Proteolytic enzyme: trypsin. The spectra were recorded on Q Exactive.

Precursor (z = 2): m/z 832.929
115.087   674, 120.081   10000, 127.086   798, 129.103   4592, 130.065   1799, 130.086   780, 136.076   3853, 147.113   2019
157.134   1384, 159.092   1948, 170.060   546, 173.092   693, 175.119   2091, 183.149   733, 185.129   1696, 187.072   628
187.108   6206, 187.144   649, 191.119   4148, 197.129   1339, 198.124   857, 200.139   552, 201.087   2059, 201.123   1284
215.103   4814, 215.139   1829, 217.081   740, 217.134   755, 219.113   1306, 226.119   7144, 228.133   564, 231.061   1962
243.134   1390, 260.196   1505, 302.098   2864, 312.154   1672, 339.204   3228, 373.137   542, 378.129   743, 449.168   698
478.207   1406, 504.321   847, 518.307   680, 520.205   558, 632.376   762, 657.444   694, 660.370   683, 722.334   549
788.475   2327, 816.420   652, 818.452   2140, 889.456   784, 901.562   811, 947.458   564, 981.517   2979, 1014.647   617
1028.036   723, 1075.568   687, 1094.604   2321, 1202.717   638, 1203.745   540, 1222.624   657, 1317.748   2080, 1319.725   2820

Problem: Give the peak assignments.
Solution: 147.113 y1 +K, 260.196 y2 +L, 504.321 y4 +ML, 632.376 y5 +Q, 818.452 y6 +W, 981.517 y7 +Y, 1094.604 y8 +I, 1319.725 y10 +PQ, 660.370 y10++, 215.103 b2 +DV, 129.103 y1-H2O, 130.086 y1-NH3, 187.108 a2, 339.204 internal PQI, 478.207 internal YWQ, 136.076 immonium Y, 159.092 immonium W

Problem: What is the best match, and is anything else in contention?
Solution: DVMPQIYWQMLLK 99%

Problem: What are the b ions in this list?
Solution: b2.

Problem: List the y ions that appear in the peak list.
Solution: y1, y2, y4, y5, y6, y7, y8 and y10.

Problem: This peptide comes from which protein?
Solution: Sulfide:quinone oxidoreductase, mitochondrial (DPMN_095651, A0A9D4L8D0), residues 346 to 358.